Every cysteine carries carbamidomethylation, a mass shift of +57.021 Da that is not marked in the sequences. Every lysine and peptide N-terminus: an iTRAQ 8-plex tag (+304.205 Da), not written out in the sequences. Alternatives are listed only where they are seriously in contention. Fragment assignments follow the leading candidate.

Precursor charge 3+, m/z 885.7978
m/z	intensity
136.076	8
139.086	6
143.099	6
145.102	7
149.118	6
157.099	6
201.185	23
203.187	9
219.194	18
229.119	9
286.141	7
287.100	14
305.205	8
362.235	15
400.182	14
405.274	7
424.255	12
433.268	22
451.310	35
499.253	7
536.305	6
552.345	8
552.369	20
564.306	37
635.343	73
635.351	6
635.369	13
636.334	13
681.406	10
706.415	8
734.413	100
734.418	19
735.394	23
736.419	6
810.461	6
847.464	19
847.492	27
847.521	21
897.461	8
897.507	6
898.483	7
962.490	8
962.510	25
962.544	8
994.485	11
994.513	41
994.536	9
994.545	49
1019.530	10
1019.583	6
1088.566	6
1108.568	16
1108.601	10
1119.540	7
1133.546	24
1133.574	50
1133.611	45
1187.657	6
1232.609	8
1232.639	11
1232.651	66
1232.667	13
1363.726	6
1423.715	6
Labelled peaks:
int(IDG) 286.141
int(DGN) 287.100
b1 362.235
int(IDGN) 400.182
a2 405.274
b2 433.268
y1 451.310
y2 552.369
b3 564.306
b4 635.351
y3 681.406
b5 734.418
y4 810.461
b6 847.492
b7 962.544
y6 994.536
b8 1019.530
y7 1108.568
b9 1133.611
b10 1232.667
b11 1363.726
y10 1423.715
Candidate sequences:
1) GAMAVIDGNVMAINPSEETK: 99%
Calculated monoisotopic mass: 2654.3869 Da
Explained intensity: 31%
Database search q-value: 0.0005
Taxon: Felis catus
Order not fixed by the main ion series: A12-I13, P15-S16

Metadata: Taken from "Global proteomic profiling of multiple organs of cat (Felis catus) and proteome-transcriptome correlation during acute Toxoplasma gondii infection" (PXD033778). The analysed material came from Felis catus. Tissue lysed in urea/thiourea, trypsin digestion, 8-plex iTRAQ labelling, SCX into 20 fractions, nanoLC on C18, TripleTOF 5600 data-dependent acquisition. Recorded for this sample: time: 7 days post-infection. enzyme=trypsin. Spectra were acquired on TripleTOF 5600.